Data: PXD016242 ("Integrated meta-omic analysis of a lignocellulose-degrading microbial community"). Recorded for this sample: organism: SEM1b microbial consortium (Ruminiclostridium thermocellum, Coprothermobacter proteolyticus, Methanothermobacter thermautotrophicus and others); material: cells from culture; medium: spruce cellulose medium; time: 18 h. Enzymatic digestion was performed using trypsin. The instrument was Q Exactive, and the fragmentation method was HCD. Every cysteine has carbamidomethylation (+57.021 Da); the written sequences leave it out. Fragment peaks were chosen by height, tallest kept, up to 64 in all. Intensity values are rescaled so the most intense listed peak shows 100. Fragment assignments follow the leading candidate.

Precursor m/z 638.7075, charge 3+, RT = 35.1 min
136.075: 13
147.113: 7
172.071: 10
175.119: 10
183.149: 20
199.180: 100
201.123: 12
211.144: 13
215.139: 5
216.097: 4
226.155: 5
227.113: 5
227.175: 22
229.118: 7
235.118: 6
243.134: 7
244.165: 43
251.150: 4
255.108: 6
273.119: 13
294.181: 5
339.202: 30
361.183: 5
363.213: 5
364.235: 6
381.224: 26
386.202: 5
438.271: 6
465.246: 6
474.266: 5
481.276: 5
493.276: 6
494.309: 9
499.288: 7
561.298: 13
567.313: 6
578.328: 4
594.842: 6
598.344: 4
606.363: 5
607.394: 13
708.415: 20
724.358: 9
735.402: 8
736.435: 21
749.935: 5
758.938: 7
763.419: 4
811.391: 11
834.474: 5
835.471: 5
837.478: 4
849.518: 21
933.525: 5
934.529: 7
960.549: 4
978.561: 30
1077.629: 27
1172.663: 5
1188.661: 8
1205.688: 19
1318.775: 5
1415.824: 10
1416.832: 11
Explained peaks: 147.11 y1; 172.07 internal GN; 183.15 internal PI-CO; 199.18 a2; 201.12 internal VE-CO; 211.14 internal PI; 215.14 internal EI-CO; 216.10 internal NT; 226.16 y2-H2O; 227.18 b2; 229.12 internal VE; 235.12 internal HP; 243.13 internal EI; 244.17 y2; 251.15 internal LH; 255.11 internal GNT-H2O; 273.12 internal GNT; 339.20 internal PIQ; 363.21 y3-H2O; 364.24 internal LLH; 381.22 y3; 386.20 internal IGNT; 438.27 internal PIQV; 481.28 b5-H2O; 493.28 internal ELLH; 494.31 y4; 499.29 b5; 567.31 internal PIQVE; 578.33 b6-H2O; 607.39 y5; 708.42 y12 2+; 736.44 y6; 749.94 y13-H2O 2+; 758.94 y13 2+; 835.47 y15-H2O 2+; 837.48 b8; 849.52 y7; 960.55 y8-H2O; 978.56 y8; 1077.63 y9; 1188.66 y10-NH3; 1205.69 y10; 1318.78 y11; 1415.82 y12; 1416.83 y12 13C
Matches: {"LIGNTPIQVEIELLHPK": "confident"}
Formula: C88H148N22O25
Calculated monoisotopic mass: 1913.0986 Da
Mass error: +1.1 ppm
Share of listed intensity explained: 82%
Source protein: Homoserine O-acetyltransferase (metAA, A3DGI7)
Protein's organism: Acetivibrio thermocellus
Neutral mass: 1913.101 Da
Order not fixed by the main ion series: G3-N4